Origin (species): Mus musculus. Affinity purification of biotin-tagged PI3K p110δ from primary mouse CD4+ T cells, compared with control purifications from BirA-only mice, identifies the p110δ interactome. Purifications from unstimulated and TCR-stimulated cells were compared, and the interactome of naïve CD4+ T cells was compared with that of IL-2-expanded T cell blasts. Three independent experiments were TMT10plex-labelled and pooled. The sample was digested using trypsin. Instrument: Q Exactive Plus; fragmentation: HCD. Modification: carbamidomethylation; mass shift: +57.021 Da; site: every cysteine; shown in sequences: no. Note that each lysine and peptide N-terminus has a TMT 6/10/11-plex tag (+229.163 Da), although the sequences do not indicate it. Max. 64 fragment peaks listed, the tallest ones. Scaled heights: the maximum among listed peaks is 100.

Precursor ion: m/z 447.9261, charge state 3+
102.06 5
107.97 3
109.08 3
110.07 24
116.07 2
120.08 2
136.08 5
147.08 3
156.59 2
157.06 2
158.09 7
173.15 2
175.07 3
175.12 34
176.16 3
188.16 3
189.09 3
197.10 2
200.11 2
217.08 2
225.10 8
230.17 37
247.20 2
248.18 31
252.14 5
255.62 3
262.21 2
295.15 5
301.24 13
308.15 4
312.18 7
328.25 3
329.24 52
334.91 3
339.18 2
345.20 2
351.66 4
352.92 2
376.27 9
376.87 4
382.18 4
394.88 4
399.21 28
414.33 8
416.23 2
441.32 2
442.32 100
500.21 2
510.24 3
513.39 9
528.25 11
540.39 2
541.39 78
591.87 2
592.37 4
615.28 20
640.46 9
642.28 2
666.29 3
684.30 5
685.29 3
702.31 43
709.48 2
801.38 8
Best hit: VIVVSSESHR
Confidence in the match: 99%
Elemental formula: C55[13C]4H101N16[15N]O18; Mass error: -3.7 ppm; Backbone bonds with an ion: 9 of 9; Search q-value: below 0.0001; Protein: WW domain-containing oxidoreductase (Wwox, Q91WL8); Location: 255-264; Observed mass: 1340.756 Da; Stretches of unproven order: none
Marked peaks: 102.06 -> immonium E | 110.07 -> immonium H | 147.08 -> internal SS-CO | 156.59 -> y2++ | 157.06 -> internal SS-H2O | 158.09 -> y1-NH3 | 175.07 -> internal SS | 175.12 -> y1 | 189.09 -> internal SE-CO | 197.10 -> internal SH-CO | 200.11 -> y3++ | 217.08 -> internal SE | 225.10 -> internal SH | 230.17 -> tag ion | 255.62 -> y4-H2O++ | 295.15 -> y2-NH3 | 301.24 -> a1 | 308.15 -> y5++ | 312.18 -> y2 | 329.24 -> b1 | 351.66 -> y6++ | 382.18 -> y3-NH3 | 399.21 -> y3 | 414.33 -> a2 | 442.32 -> b2 | 510.24 -> y4-H2O | 513.39 -> a3 | 528.25 -> y4 | 541.39 -> b3 | 615.28 -> y5 | 640.46 -> b4 | 684.30 -> y6-H2O | 685.29 -> y6-NH3 | 702.31 -> y6 | 709.48 -> b5-H2O | 801.38 -> y7